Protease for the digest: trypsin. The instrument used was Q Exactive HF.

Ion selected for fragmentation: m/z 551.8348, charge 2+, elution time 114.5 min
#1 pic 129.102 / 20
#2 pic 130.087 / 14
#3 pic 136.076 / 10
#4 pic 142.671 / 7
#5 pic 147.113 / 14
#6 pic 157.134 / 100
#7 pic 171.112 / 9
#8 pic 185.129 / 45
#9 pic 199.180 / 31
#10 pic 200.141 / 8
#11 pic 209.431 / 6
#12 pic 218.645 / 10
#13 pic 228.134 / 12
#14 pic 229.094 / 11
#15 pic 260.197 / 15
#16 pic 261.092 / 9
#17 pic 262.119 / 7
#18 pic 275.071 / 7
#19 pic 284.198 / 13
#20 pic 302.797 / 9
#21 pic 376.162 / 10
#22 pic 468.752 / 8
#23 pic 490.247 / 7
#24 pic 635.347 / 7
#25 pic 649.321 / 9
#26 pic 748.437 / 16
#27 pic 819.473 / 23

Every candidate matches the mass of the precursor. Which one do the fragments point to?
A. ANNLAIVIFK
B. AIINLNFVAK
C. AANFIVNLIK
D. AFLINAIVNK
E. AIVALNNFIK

E, namely AIVALNNFIK.

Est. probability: 0.99
Interpreted peaks: 147.113 = y1, 260.197 = y2, 635.347 = y5, 748.437 = y6, 819.473 = y7, 185.129 = b2, 284.198 = b3, 129.102 = y1-H2O, 130.087 = y1-NH3, 157.134 = a2, 171.112 = VA internal, 200.141 = LN-CO internal, 228.134 = LN internal, 229.094 = NN internal, 262.119 = NF internal, 376.162 = NNF internal